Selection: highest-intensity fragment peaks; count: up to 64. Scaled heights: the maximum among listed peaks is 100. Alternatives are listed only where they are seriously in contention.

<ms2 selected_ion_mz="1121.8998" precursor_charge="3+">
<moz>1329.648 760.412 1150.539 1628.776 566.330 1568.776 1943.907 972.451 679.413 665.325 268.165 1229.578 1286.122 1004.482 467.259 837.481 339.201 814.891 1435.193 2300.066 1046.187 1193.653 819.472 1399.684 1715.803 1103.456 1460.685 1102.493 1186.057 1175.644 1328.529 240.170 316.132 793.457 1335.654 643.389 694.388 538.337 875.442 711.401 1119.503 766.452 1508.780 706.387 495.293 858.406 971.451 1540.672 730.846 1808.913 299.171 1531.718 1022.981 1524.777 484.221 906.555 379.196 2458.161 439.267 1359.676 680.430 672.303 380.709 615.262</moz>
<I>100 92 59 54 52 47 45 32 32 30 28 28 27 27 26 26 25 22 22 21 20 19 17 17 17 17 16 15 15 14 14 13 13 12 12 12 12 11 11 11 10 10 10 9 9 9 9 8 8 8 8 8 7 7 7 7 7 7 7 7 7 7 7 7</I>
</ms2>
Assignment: VQPGIAGAVISAPASTPMSPAMPLDEDPSKLC(+57.02)R [99%]
Formula: C144H239N39O47S3 | Monoisotopic mass: 3362.6673 Da | Error: +3.1 ppm | Source protein: Zinc finger protein 532 (Znf532, Q6NXK2) | Taxon: Mus musculus
Peaks accounted for:
760.412 → y6
380.709 → y6^2
875.442 → y7
1004.482 → y8
1119.503 → y9
1329.648 → y11
665.325 → y11^2
1460.685 → y12
730.846 → y12^2
1531.718 → y13
1628.776 → y14
814.891 → y14^2
1715.803 → y15
858.406 → y15^2
1943.907 → y17
972.451 → y17^2
1022.981 → y18^2
2300.066 → y21
1150.539 → y21^2
1186.057 → y22^2
2458.161 → y23
1229.578 → y23^2
1286.122 → y24^2
1335.654 → y25^2
1399.684 → y27^2
1435.193 → y28^2
1568.776 → y31^2
1046.187 → y31^3
495.293 → b5
566.330 → b6
694.388 → b8
793.457 → b9
1102.493 → y9-NH3
538.337 → a6
268.165 → internal PGI
299.171 → internal GIAG
316.132 → internal PMS
339.201 → internal PGIA
467.259 → internal PGIAGA
484.221 → internal PMSPA
615.262 → internal PMSPAM

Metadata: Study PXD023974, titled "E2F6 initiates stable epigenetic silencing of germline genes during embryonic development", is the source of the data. Organism of origin: Mus musculus. Recorded for this sample: strain: E14TG2a embryonic stem cells; material: nuclear extract; genotype: control (no tagged E2F6); treatment: anti-HA immunoprecipitation. Spectra were acquired on Q Exactive Plus.